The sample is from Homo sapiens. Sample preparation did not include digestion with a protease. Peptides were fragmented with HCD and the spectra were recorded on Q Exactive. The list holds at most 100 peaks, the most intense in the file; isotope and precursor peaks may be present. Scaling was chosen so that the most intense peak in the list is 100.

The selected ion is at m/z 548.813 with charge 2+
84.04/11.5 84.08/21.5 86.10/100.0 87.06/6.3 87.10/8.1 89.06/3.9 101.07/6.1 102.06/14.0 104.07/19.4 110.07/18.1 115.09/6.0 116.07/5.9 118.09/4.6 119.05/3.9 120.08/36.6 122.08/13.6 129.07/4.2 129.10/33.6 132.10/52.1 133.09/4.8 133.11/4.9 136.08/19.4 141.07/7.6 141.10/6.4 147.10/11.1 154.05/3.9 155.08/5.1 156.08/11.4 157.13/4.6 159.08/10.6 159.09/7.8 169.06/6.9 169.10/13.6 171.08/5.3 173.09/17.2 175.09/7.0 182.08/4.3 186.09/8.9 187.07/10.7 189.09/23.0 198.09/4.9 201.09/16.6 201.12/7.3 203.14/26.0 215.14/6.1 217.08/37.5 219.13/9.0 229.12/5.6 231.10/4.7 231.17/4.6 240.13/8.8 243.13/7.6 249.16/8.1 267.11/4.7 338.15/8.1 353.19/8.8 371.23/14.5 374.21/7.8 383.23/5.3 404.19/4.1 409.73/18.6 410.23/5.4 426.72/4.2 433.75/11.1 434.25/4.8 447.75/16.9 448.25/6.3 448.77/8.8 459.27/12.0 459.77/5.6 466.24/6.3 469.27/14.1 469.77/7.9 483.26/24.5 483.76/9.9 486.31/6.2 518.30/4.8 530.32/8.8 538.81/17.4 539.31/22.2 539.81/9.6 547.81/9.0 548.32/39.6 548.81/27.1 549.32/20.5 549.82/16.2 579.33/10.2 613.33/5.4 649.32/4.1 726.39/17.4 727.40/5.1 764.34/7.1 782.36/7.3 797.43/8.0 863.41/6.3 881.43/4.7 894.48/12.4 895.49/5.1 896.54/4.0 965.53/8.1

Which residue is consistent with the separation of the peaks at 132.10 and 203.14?
Measured gap 71.04 versus residue mass 71.04: a match to alanine (A).

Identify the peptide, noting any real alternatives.
  AEHKIFPAAL (99%)

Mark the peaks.
84.04 immonium E-H2O; 84.08 immonium K-NH3; 86.10 immonium L/I; 87.10 immonium L/I M+1; 102.06 immonium E; 110.07 immonium H; 120.08 immonium F; 132.10 y1; 133.11 y1 M+1; 173.09 a2; 201.09 b2; 203.14 y2; 240.13 int(PAA); 338.15 b3; 371.23 y4; 447.75 b8^2; 448.25 b8^2 M+1; 448.77 y8^2; 466.24 b4; 483.26 b9^2; 483.76 b9^2 M+1; 486.31 int(KIFP); 518.30 y5; 548.81 p^2; 549.32 p^2 M+1; 549.82 p^2 M+2; 579.33 b5; 726.39 b6; 727.40 b6 M+1; 894.48 b8; 895.49 b8 M+1; 896.54 y8; 965.53 b9

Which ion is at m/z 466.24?
m/z 466.24 corresponds to b4, i.e. the first 4 residues (AEHK), charge 1+.

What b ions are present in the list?
b2, b3, b4, b5, b6, b8 and b9.

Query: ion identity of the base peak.
The ion immonium L/I accounts for m/z 86.10: the immonium ion of leucine or isoleucine.

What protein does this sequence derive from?
Trifunctional purine biosynthetic protein adenosine-3 (GART, P22102), residues 979 to 988.